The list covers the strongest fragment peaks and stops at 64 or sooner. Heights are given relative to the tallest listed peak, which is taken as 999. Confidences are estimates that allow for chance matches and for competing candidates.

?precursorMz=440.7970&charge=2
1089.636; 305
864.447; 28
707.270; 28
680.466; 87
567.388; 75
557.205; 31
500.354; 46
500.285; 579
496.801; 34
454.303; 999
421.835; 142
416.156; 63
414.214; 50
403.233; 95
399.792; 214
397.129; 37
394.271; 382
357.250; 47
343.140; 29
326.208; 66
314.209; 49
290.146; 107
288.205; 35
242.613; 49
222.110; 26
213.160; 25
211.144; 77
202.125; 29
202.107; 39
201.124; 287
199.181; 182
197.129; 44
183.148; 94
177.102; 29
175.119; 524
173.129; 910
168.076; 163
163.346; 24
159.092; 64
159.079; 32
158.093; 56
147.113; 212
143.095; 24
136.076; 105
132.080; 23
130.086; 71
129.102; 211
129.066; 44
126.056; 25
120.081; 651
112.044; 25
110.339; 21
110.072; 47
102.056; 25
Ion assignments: {"129.102": "y1-H2O", "130.086": "y1-NH3", "147.113": "y1", "173.129": "a2", "201.124": "b2", "202.125": "b2 isotope", "314.209": "b3", "357.250": "y3", "454.303": "y4", "567.388": "y5", "680.466": "y6"}
Best hit: SLIIPPLK
P(correct): 98%
Close rivals: n/a
Monoisotopic mass: 879.5793 Da; Error: +0.1 ppm; Share of listed intensity explained: 39%; Bond coverage: 5 of 7; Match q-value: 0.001; Protein: Periodic tryptophan protein 2, putative (Tb10.389.0160, Q388S0); Location: 887-894; Organism: Trypanosoma brucei; Residues whose order the peaks leave open: S1-L2, P6-L7

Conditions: Species sampled: Trypanosoma brucei. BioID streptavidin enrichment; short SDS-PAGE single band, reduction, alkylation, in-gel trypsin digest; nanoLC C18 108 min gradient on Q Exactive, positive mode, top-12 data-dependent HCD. Sample conditions: material: cells; time: bloodstream form. Protein digestion was performed with trypsin. Measured on Q Exactive. Fragment m/z values are singly charged equivalents where a charge could be assigned, and as recorded otherwise.